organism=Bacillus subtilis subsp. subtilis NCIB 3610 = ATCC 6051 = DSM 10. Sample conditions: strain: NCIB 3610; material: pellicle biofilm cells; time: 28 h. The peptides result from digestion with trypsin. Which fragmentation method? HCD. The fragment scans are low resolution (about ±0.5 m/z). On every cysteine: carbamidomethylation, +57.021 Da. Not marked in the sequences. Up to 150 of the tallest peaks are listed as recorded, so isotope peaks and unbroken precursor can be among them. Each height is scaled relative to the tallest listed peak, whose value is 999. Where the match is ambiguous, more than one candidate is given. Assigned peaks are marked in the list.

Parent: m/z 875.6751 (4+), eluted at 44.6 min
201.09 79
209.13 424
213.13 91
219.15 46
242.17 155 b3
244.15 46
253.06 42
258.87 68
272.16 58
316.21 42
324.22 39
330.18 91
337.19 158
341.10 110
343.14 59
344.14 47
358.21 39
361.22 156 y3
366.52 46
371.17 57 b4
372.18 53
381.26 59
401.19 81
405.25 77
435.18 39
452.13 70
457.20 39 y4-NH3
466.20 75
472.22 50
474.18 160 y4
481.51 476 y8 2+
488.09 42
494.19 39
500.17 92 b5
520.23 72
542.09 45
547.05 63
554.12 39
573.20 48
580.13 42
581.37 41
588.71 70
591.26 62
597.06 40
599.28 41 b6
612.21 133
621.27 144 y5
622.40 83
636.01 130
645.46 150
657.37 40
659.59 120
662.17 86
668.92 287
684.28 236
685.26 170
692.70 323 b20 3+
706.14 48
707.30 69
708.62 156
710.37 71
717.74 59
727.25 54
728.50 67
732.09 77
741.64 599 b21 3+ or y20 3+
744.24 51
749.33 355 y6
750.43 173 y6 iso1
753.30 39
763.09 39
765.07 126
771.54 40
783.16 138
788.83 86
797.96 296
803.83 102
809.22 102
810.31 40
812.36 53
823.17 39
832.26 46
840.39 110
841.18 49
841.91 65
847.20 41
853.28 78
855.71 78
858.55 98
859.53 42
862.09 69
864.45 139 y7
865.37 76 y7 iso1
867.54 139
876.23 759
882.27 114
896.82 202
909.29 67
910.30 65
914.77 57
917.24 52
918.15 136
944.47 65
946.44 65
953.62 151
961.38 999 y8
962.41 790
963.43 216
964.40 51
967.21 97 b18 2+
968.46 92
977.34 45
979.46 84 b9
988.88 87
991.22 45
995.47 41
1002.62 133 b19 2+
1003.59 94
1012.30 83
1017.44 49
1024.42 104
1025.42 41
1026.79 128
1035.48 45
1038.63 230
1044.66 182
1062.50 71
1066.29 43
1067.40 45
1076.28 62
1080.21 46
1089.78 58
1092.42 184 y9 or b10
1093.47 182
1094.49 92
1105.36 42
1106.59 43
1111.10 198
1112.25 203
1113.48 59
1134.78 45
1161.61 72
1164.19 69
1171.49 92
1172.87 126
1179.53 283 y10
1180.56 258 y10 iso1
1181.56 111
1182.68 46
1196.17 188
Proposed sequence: VAAEEVENHLLAHPAVHDAAM[Oxidation]VSMPDQFLGER [confident, 98%]
Calculated mass: 3498.6660 Da
Explained intensity: 29%
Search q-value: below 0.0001